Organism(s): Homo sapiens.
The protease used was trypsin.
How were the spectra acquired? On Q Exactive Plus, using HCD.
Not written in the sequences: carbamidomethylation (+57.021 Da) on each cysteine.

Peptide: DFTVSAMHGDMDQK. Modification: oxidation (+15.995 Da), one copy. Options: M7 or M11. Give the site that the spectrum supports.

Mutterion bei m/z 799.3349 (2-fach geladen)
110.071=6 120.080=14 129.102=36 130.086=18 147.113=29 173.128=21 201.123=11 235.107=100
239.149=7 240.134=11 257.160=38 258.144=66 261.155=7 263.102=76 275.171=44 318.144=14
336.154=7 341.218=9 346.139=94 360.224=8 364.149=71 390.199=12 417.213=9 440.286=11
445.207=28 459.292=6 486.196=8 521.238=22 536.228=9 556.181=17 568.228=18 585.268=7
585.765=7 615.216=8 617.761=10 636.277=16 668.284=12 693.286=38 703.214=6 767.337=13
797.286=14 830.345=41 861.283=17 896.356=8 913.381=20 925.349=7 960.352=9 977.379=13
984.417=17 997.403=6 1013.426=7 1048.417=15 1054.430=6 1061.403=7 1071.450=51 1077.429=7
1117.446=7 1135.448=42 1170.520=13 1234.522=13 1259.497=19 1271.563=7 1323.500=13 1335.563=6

The site of modification is M7; the peptide is DFTVSAM[Oxidation]HGDMDQK. The observation of y4 at 521.238, y6 at 693.286 and y7 at 830.345 is consistent with M7 and inconsistent with M11.

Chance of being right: 99%
Identified fragments:
a2	235.107
b3-18	346.139
b2	263.102
b3	364.149
y2-17	258.144
y10-64	1071.450
y2	275.171
y10	1135.448
y7	830.345
y2-18	257.160
y6	693.286
y1-18	129.102
y1	147.113
b4-18	445.207
y4	521.238
internal TV-28	173.128
y8-64	913.381
b12-64	1259.497
y10^2+	568.228
y1-17	130.086
y9-64	984.417
y9	1048.417
F immonium	120.080
y8	977.379
y11-64	1170.520
prec-64^2+	767.337
b12	1323.500
y11	1234.522
y12^2+	668.284
y3	390.199
internal TV	201.123
y11^2+	617.761
y10-64^2+	536.228
y8-17	960.352
y12-64	1271.563
y11-64^2+	585.765
a3	336.154
b10-64	1013.426
b10	1077.429
y10-18	1117.446
y12	1335.563
H immonium	110.071